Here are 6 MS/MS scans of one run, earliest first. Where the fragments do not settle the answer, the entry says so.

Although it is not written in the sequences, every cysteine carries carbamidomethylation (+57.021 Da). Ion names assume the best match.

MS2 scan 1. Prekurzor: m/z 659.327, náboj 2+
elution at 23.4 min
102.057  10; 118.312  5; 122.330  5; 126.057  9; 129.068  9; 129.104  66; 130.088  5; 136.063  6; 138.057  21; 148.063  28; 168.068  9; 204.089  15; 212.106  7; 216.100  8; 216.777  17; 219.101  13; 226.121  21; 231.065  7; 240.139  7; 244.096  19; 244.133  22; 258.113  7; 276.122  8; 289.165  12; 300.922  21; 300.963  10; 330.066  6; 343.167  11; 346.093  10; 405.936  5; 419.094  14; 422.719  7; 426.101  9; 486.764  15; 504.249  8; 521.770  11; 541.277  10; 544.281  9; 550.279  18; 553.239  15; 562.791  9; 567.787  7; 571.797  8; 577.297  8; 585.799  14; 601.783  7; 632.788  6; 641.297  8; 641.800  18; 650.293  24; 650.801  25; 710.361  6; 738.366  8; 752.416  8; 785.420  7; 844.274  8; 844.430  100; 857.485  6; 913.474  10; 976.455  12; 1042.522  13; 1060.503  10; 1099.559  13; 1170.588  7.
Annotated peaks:
148.063  y1 +E
219.101  y2 +A
276.122  y3 +G
1060.503  y9
785.420  b6
913.474  b7 +Q
1042.522  b8 +E
521.770  b8++
1099.559  b9 +G
550.279  b9++
1170.588  b10 +A
585.799  b10++
258.113  y3-H2O
240.139  b2-H2O
541.277  b9-H2O++
102.057  a1
Putative peptide: EKERLEQEGAE
Certainty: 0.98
Also possible: none
Neutral mass: 1316.639 Da

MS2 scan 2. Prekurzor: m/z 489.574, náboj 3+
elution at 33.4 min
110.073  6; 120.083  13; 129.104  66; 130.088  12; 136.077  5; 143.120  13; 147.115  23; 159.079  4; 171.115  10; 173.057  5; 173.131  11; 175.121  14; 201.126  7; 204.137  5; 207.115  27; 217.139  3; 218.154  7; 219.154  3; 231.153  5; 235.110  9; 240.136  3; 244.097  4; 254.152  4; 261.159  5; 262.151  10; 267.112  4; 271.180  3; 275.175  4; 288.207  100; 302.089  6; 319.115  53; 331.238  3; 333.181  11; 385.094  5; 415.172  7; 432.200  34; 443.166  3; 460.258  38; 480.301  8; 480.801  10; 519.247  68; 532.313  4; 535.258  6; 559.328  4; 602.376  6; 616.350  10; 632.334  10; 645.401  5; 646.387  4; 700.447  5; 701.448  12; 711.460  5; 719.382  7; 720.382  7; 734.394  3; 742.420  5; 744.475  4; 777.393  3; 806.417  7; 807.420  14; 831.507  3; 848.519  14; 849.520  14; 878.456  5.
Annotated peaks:
175.121  y1 +R
288.207  y2 +L
460.258  y4 +GD
559.328  y5 +V
616.350  y6 +G
235.110  b2 +SF
271.180  y2-NH3
207.115  a2
120.083  immonium F
Putative peptide: SFKDSNGDGVGDLR
Certainty: 0.90
Also possible: none
Neutral mass: 1465.700 Da

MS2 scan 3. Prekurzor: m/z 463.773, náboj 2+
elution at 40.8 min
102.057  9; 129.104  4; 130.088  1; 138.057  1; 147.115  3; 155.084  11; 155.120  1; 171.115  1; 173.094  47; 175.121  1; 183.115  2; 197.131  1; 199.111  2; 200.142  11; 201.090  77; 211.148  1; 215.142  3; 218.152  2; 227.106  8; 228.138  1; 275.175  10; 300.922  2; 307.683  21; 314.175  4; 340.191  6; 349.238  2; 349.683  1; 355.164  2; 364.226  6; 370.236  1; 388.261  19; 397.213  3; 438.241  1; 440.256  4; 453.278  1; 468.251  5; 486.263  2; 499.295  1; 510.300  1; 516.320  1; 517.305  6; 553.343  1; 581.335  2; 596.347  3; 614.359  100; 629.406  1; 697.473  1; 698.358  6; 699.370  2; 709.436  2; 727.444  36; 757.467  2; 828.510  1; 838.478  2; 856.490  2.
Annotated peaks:
147.115  y1 +K
697.473  y7
349.238  y7++
130.088  y1-NH3
Putative peptide: DNPALVIGK
Certainty: 0.40
Also possible: PIQEIAQK [0.25]; something else [0.35]
The evidence is split between these peptides.
Neutral mass: 925.531 Da

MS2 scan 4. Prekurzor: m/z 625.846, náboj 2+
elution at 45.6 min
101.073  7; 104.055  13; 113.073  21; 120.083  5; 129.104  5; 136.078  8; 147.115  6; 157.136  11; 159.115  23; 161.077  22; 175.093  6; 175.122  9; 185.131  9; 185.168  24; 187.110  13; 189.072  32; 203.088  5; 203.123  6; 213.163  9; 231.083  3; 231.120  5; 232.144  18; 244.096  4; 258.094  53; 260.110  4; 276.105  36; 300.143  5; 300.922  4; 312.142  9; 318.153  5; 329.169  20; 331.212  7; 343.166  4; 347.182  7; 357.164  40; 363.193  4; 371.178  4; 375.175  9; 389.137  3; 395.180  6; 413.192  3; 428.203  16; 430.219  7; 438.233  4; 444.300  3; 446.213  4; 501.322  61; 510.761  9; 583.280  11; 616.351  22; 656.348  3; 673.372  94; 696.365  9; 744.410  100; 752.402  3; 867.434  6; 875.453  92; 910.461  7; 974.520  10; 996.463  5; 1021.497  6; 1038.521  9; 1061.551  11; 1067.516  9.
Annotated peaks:
147.115  y1 +K
363.193  y3 +TD
583.280  y5 +GY
696.365  y6 +L
910.461  y8 +DV
1038.521  y9 +Q
213.163  b2 +LV
129.104  y1-H2O
1021.497  y9-NH3
510.761  y9-H2O++
438.233  b4-H2O
185.168  a2
101.073  immonium Q
136.078  immonium Y
Putative peptide: LVQDVLGYTDK
Certainty: 0.90
Also possible: none
Neutral mass: 1249.677 Da

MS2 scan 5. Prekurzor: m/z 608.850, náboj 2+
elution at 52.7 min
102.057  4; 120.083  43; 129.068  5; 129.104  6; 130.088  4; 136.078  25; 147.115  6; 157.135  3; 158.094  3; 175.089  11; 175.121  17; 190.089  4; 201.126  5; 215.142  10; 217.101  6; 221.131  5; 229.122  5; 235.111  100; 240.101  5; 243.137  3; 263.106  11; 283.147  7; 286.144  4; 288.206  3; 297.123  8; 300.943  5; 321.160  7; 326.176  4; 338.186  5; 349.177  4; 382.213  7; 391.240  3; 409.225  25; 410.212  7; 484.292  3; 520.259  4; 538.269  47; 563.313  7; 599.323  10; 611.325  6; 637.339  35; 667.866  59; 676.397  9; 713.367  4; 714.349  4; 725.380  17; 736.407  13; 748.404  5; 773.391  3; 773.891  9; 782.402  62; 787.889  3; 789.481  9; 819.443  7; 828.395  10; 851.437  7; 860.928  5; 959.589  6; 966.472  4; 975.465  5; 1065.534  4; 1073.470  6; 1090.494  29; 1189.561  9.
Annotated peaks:
147.115  y1 +K
349.177  y3 +SD
563.313  y5 +TL
676.397  y6 +L
789.481  y7 +L
959.589  y9 +GL
129.104  y1-H2O
130.088  y1-NH3
240.101  b2-H2O
297.123  b3-H2O
410.212  b4-H2O
102.057  a1
Putative peptide: EQGLLLTLSDK
Certainty: 0.90
Also possible: none
Neutral mass: 1215.685 Da
Further peaks fit a co-eluting peptide: DFNDLRVDDVVEAYR (3+), giving y1 175.121, b2 263.106, y2 338.186, y3 409.225, y4 538.269, y5 637.339, y6 736.407, y7 851.437, y8 966.472, b8 975.465, y9 1065.534, b9 1090.494, b10 1189.561

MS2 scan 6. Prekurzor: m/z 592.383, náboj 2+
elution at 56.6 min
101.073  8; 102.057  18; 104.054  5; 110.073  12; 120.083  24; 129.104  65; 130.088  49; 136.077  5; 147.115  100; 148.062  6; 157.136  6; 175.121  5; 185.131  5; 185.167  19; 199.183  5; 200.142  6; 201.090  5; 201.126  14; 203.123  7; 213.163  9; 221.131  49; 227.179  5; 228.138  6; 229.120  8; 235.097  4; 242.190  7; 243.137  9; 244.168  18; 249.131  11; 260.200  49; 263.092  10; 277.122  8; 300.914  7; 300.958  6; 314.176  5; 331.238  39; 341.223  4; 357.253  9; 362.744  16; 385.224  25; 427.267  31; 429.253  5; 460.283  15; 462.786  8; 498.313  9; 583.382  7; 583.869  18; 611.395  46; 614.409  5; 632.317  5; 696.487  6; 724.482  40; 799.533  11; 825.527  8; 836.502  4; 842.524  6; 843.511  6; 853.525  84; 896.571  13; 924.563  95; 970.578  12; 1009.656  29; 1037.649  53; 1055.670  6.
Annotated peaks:
147.115  y1 +K
260.200  y2 +L
331.238  y3 +A
460.283  y4 +E
799.533  y7 +LLI
385.224  b3 +RLD
498.313  b4 +L
611.395  b5 +L
724.482  b6 +I
362.744  b6++
853.525  b7 +E
427.267  b7++
924.563  b8 +A
462.786  b8++
1037.649  b9 +L
129.104  y1-H2O
130.088  y1-NH3
242.190  y2-H2O
836.502  b7-NH3
696.487  a6
825.527  a7
896.571  a8
1009.656  a9
583.382  p-H2O++
583.869  p-NH3++
157.136  int AL-CO
185.131  int AL
199.183  int LL-CO
201.090  int EA
201.126  int LD-CO
227.179  int LL
229.120  int LD
243.137  int IE
314.176  int IEA
102.057  immonium E
Putative peptide: RLDLLIEALK
Certainty: 0.99
Also possible: none
Neutral mass: 1182.751 Da
Further peaks fit a co-eluting peptide: IVQDILNIVR (2+), giving y1 175.121, b2 213.163, b3 341.223, y5 614.409, y7 842.524, y8 970.578

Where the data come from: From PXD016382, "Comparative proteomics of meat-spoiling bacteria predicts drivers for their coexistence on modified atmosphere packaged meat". The sample: material: bacterial cells; medium: meat simulation medium; time: exponential growth phase. enzyme=trypsin. The spectra come from Q Exactive HF-X, and fragmentation was by HCD.